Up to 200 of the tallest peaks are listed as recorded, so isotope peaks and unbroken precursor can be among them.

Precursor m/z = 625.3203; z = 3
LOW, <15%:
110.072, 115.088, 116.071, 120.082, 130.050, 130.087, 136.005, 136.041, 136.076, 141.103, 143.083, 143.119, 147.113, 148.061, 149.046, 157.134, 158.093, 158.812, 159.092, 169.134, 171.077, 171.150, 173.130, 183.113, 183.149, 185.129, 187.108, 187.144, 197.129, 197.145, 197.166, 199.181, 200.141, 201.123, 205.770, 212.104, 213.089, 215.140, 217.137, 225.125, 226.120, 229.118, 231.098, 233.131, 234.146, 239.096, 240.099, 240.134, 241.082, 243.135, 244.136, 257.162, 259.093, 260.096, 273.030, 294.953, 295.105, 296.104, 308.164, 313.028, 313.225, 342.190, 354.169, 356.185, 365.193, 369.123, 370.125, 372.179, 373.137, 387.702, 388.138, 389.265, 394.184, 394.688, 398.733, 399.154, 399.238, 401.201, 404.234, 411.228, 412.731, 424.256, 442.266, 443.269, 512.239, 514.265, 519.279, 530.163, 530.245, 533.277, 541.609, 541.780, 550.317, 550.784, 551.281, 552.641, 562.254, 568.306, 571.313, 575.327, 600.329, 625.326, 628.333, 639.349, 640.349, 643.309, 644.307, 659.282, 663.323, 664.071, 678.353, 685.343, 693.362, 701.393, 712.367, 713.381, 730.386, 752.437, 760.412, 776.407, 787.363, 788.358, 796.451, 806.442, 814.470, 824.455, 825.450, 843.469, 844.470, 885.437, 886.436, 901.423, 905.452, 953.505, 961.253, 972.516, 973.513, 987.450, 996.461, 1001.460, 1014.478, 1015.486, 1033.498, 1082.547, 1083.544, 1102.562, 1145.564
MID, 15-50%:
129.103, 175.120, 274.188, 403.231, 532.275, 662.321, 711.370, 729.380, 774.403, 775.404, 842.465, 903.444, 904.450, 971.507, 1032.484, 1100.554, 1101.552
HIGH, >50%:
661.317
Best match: KAIEEGTLEEIEEEVR
Match confidence: confident, 99%
Modified residues: none
Formula: C79H132N20O32
Precursor mass error: +4.0 ppm
Bonds covered: 14 of 15
Observed mass: 1872.939 Da
Peak annotations: 661.317: y5 | 532.275: y4 | 774.403: y6 | 1100.554: b10 | 842.465: b8 | 729.380: b7 | 662.321: y5 isotope | 903.444: y7 | 971.507: b9 | 1101.552: b10 isotope | 274.188: y2 | 775.404: y6 isotope | 711.370: b7-H2O | 904.450: y7 isotope | 175.120: y1 | 1032.484: y8 | 403.231: y3 | 243.135: IE internal | 259.093: EE internal | 972.516: b9 isotope | 843.469: b8 isotope | 643.309: y5-H2O | 730.386: b7 isotope | 241.082: EE-H2O internal | 885.437: y7-H2O | 533.277: y4 isotope | 215.140: TL internal | 824.455: b8-H2O | 1082.547: b10-H2O | 1014.478: y8-H2O | 372.179: IEE internal | 571.313: b5 | 197.129: TL-H2O internal | 1102.562: b10 2nd isotope | 663.323: y5 2nd isotope | 628.333: b6 | 1015.486: y8-H2O isotope | 644.307: y5-H2O isotope | 514.265: y4-H2O | 776.407: y6 2nd isotope | 1083.544: b10-H2O isotope | 886.436: y7-H2O isotope | 442.266: b4 | 313.225: b3 | 387.702: y6++ | 354.169: IEE-H2O internal | 370.125: EEE-H2O internal | 231.098: EE-CO internal | 905.452: y7 2nd isotope | 953.505: b9-H2O | 814.470: a8 | 844.470: b8 2nd isotope | 187.144: TL-CO internal | 973.513: b9 2nd isotope | 201.123: EV-CO internal | 260.096: EE internal isotope | 356.185: b7-H2O++ | 1145.564: y9 | 388.138: EEE internal | 424.256: b4-H2O | 257.162: y2-NH3 | 404.234: y3 isotope | 229.118: EV internal | 551.281: b10++ isotope | 365.193: b7++ | 550.784: b10++ | 412.731: b8-H2O++ | 443.269: b4 isotope | 157.134: AI-CO internal | 158.093: y1-NH3 | 401.201: EGTL internal | 225.125: IE-H2O internal | 244.136: IE internal isotope | 183.113: b2-NH3 | 185.129: AI internal | 200.141: b2

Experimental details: The sample originates from Homo sapiens. Fragment ions were generated by HCD.